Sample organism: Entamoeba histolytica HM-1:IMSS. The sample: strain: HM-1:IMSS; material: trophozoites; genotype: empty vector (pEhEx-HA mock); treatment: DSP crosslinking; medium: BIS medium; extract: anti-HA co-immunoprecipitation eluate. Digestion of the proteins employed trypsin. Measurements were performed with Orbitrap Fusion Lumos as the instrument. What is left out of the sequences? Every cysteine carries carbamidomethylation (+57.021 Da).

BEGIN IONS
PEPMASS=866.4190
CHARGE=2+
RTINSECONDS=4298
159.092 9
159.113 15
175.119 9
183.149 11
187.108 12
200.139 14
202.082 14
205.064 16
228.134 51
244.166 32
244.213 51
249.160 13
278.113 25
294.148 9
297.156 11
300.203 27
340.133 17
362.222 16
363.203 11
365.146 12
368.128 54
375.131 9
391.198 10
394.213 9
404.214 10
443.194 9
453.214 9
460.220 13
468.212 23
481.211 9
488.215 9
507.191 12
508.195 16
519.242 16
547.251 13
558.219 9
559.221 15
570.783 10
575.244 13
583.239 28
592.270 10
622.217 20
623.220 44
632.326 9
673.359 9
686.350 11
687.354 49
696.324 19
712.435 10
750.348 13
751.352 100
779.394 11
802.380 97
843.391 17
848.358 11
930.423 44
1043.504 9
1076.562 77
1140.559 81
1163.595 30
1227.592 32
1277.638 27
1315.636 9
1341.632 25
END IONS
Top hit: GGIYNSPISFIDSSM[Oxidation]K, very high
Formula: C76H118N18O26S
Calculated monoisotopic mass: 1730.8185 Da
Protein match: Chitinase domain-containing protein 1 (EHI_001880, C4M5K2)
Residues: 199-214
Precursor neutral mass: 1730.823 Da
Residues whose order the peaks leave open: G1-I3, M15-K16
Matched peaks:
| m/z | ion |
|---|---|
| 1140.559 | y10 |
| 1076.562 | y10-CH4SO |
| 228.134 | b3 |
| 930.423 | y8 |
| 1227.592 | y11 |
| 1163.595 | y11-CH4SO |
| 583.239 | y5 |
| 1277.638 | y12-CH4SO |
| 1341.632 | y12 |
| 468.212 | y4 |
| 696.324 | y6 |
| 843.391 | y7 |
| 519.242 | y5-CH4SO |
| 200.139 | a3 |
| 575.244 | b6-NH3 |
| 365.146 | internal YNS |
| 779.394 | y7-CH4SO |
| 363.203 | a4 |
| 592.270 | b6 |
| 404.214 | y4-CH4SO |
| 570.783 | y10++ |
| 391.198 | b4 |
| 1043.504 | y9 |
| 488.215 | b5-NH3 |
| 294.148 | y2 |
| 632.326 | y6-CH4SO |
| 673.359 | internal PISFID |